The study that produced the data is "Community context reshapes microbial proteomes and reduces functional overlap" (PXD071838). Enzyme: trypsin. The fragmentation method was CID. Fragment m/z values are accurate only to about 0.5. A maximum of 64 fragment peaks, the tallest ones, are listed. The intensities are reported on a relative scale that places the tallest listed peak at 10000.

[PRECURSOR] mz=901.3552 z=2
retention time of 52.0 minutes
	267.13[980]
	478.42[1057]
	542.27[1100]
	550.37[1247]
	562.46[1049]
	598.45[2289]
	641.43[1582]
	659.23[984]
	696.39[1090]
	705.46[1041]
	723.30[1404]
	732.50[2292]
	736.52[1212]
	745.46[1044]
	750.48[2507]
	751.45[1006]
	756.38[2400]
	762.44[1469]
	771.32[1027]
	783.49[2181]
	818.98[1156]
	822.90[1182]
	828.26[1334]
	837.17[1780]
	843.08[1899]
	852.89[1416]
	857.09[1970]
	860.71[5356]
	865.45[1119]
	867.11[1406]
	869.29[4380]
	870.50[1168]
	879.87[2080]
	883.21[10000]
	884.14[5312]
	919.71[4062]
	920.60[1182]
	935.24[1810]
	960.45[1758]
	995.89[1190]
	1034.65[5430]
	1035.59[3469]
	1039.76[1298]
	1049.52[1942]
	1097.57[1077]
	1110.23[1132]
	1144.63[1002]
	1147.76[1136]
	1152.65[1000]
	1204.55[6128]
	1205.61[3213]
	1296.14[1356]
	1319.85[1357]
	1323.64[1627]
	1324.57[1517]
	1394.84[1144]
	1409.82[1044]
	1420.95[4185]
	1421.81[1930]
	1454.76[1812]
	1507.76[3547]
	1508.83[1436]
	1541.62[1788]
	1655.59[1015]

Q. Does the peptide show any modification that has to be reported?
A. Yes, this peptide has oxidation on M1.

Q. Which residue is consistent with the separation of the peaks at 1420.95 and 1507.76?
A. The gap is 86.81, which matches serine (S), residue mass 87.03.

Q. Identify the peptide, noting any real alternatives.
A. M[Oxidation]FSTDGIDYDYSEDK [0.99]

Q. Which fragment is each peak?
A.
| m/z | ion |
|---|---|
| 267.13 | a2 |
| 478.42 | y4 |
| 598.45 | b5 |
| 641.43 | y5 |
| 750.48 | b7-H2O |
| 751.45 | b7-H2O isotope |
| 756.38 | y6 |
| 828.26 | y14++ |
| 865.45 | b8-H2O |
| 919.71 | y7 |
| 920.60 | y7 isotope |
| 1034.65 | y8 |
| 1035.59 | y8 isotope |
| 1147.76 | y9 |
| 1204.55 | y10 |
| 1205.61 | y10 isotope |
| 1319.85 | y11 |
| 1420.95 | y12 |
| 1421.81 | y12 isotope |
| 1507.76 | y13 |
| 1508.83 | y13 isotope |
| 1655.59 | b14 |

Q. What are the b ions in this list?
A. b5 and b14.

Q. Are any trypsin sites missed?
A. Missed cleavages: none.